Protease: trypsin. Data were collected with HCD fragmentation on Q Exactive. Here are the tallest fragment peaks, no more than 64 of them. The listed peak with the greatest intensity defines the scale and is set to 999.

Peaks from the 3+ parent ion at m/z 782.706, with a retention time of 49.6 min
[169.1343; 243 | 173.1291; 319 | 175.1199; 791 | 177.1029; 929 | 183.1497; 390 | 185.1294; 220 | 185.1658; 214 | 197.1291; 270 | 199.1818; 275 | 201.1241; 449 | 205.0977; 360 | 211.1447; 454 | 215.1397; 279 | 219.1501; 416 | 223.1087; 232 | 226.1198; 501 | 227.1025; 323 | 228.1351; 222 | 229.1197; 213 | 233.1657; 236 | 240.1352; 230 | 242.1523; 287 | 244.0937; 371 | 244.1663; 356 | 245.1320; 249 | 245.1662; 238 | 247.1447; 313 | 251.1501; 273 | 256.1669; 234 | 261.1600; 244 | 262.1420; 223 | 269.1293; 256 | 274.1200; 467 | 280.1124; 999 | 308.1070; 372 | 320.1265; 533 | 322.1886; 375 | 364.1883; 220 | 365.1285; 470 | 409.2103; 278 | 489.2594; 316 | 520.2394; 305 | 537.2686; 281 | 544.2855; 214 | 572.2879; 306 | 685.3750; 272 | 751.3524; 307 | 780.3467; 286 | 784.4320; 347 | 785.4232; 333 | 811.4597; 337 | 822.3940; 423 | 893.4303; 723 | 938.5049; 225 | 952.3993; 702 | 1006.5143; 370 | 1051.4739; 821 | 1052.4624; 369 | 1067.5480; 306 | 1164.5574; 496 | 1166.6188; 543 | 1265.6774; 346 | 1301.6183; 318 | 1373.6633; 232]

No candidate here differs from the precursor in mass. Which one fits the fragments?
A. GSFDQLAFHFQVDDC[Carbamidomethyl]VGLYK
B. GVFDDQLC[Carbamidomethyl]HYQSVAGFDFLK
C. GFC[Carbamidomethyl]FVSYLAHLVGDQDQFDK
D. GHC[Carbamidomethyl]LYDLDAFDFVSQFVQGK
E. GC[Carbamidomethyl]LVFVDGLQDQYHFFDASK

C, sequence GFC[Carbamidomethyl]FVSYLAHLVGDQDQFDK. Looking at matched b and y ions, we get 0 for A, 0 for B, 9 for C, 0 for D and 0 for E.

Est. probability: 0.99
What each peak is: 177.1029 -> a2 | 1051.4739 -> y9 | 952.3993 -> y8 | 1164.5574 -> y10 | 365.1285 -> b3 | 322.1886 -> int(LAH) | 205.0977 -> b2 | 1301.6183 -> y11 | 520.2394 -> y4-17 | 537.2686 -> y4 | 409.2103 -> y3 | 262.1420 -> y2 | 364.1883 -> int(SYL)